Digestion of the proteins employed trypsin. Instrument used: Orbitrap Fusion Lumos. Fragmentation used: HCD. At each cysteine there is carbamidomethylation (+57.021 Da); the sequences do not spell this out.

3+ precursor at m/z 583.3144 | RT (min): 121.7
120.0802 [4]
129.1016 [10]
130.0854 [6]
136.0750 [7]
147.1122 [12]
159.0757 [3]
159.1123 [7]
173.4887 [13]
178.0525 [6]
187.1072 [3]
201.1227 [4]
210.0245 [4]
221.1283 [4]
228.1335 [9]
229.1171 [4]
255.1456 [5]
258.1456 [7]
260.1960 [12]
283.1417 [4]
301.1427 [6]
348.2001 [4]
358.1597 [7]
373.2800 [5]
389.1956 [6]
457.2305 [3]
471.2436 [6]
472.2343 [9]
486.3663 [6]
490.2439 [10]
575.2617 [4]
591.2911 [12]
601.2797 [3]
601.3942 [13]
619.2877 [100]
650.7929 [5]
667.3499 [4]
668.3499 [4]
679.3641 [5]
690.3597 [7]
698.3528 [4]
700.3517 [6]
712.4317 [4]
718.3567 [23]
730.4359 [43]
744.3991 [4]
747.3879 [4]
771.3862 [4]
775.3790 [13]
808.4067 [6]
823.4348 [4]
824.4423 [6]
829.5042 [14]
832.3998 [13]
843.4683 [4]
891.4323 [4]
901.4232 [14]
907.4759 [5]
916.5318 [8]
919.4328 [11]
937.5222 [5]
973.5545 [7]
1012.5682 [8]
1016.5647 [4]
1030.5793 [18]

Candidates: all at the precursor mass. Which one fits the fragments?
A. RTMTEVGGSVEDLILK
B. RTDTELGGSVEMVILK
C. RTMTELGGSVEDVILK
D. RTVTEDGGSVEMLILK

Pick A, RTMTEVGGSVEDLILK. Number of matched b and y ions: 17 for A, 3 for B, 7 for C and 4 for D.

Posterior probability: 0.99
Matched peaks: 147.1122 [y1] | 260.1960 [y2] | 373.2800 [y3] | 486.3663 [y4] | 601.3942 [y5] | 730.4359 [y6] | 829.5042 [y7] | 916.5318 [y8] | 973.5545 [y9] | 1030.5793 [y10] | 389.1956 [b3] | 490.2439 [b4] | 619.2877 [b5] | 718.3567 [b6] | 775.3790 [b7] | 832.3998 [b8] | 919.4328 [b9] | 129.1016 [y1-H2O] | 130.0854 [y1-NH3] | 712.4317 [y6-H2O] | 1012.5682 [y10-H2O] | 472.2343 [b4-H2O] | 601.2797 [b5-H2O] | 301.1427 [b5-H2O++] | 700.3517 [b6-H2O] | 901.4232 [b9-H2O] | 591.2911 [a5] | 690.3597 [a6] | 747.3879 [a7] | 891.4323 [a9] | 159.1123 [int. SV-CO] | 187.1072 [int. SV] | 201.1227 [int. EV-CO] | 229.1171 [int. EV] | 358.1597 [int. EDL] | 457.2305 [int. VEDL] | 471.2436 [int. EDLI]